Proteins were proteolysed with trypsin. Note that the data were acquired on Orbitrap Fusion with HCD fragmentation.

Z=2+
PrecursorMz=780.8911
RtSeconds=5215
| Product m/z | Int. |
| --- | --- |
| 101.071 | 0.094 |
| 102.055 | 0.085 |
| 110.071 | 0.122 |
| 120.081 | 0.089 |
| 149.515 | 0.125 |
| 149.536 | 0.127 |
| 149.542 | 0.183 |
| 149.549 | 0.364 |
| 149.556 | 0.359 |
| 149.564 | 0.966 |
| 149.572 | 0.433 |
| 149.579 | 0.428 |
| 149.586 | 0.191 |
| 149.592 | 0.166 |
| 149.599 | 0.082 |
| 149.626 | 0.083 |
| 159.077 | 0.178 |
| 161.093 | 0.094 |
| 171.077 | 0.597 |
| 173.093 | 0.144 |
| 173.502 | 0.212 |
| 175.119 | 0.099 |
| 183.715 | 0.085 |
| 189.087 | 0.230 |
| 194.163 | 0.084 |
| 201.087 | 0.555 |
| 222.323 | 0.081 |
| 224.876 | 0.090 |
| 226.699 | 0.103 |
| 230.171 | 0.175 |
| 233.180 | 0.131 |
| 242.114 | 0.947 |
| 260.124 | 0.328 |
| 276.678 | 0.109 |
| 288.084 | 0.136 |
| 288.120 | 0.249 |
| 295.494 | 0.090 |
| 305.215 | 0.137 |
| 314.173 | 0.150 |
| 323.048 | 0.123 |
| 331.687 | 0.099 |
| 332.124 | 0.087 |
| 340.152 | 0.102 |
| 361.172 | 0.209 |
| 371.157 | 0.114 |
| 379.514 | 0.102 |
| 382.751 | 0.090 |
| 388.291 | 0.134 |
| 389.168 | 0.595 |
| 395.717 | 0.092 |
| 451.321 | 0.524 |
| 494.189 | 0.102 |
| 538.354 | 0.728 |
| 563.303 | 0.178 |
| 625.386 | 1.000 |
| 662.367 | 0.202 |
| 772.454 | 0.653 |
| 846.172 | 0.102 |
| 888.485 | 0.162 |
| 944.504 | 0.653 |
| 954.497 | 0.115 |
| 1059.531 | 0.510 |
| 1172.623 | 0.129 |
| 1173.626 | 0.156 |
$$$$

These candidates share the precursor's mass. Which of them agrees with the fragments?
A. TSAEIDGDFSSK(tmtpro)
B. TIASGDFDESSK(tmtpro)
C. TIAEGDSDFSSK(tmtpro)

A, i.e. TSAEIDGDFSSK(tmtpro).

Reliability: very high
Annotation:
imm. E	102.06
imm. F	120.08
internal-SA	159.08
a2	161.09
b2-H2O	171.08
internal-AE-CO	173.09
b2	189.09
internal-AE	201.09
b3-H2O	242.11
b3	260.12
internal-DGD	288.08
internal-SAE	288.12
intact tag	305.22
internal-AEI	314.17
a4	361.17
b4-H2O	371.16
b4	389.17
y1	451.32
y2	538.35
y3	625.39
y4	772.45
y6	944.50
y7	1059.53
y8	1172.62
y8 M+1	1173.63